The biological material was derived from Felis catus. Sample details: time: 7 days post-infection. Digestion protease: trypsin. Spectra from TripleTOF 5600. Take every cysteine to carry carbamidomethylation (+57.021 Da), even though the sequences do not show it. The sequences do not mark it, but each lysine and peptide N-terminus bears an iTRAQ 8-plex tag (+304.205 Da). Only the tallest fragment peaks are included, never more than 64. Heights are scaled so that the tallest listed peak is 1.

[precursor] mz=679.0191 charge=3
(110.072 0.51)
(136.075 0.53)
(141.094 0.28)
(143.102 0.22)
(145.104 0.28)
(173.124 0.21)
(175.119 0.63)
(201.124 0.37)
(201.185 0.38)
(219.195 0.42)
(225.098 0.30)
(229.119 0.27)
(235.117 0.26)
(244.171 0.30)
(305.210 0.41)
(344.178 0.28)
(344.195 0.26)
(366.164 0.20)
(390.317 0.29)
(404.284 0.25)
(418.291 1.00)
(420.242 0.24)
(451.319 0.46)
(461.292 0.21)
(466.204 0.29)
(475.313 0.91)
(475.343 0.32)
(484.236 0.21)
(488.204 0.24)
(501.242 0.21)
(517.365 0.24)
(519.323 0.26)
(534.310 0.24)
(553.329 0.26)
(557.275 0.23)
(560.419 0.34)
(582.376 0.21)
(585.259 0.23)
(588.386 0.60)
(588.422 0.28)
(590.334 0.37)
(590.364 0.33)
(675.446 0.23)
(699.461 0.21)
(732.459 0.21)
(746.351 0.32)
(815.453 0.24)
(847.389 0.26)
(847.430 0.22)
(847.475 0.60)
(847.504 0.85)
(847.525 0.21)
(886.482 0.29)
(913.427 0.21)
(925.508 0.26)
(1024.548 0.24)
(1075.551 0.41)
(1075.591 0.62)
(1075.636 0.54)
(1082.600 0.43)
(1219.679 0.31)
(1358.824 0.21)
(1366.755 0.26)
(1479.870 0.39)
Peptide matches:
1. LGISGDIDLTSASHTMI	99%
Molecular formula: C80[13C]7H147N22[15N]O30S | Mass error: -12.5 ppm | Explained intensity: 27% | Backbone bonds with an ion: 10 of 16 | Precursor neutral mass: 2034.035 Da | Order taken from the database: I7-D8, S11-S13, H14-I17
Ions assigned:
ion	m/z
y4	501.242
y7	746.351
y8	847.389
b1	418.291
b2	475.313
b3	588.386
b4	675.446
b5	732.459
b6	847.475
b8	1075.591
H immonium	110.072
tag ion	305.210